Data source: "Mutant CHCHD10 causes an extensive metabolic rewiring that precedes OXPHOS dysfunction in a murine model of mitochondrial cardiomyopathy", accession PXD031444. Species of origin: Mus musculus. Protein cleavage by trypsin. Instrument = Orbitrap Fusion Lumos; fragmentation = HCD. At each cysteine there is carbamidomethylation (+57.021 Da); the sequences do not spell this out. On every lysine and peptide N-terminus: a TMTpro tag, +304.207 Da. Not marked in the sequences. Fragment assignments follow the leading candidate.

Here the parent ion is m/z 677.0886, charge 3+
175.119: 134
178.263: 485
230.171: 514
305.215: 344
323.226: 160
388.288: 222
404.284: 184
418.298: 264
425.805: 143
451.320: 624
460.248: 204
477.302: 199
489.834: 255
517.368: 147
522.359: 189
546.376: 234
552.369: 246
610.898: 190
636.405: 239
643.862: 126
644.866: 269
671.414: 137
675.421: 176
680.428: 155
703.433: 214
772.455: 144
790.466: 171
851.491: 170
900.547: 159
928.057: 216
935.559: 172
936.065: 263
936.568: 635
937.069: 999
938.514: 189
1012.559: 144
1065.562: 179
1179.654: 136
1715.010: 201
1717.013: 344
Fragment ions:
m/z 305.215: cleaved tag
m/z 418.298: b1
m/z 425.805: b2²⁺
m/z 451.320: y1
m/z 489.834: b3²⁺
m/z 546.376: b4²⁺
m/z 552.369: y2
m/z 610.898: b5²⁺
m/z 671.414: p-NH3³⁺
m/z 675.421: b6²⁺
m/z 680.428: y3
m/z 938.514: y5
m/z 1179.654: y7
Putative IDs:
* LKQIEEQTK	confident, 99%
Elemental formula: C72[13C]21H160N16[15N]6O26 | Monoisotopic mass: 2028.2401 Da | Precursor error: +1.9 ppm | Share of listed intensity explained: 30% | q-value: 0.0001 | From protein: Moesin (Msn, P26041) | Species: Mus musculus | Observed mass: 2028.244 Da | Order not fixed by the main ion series: none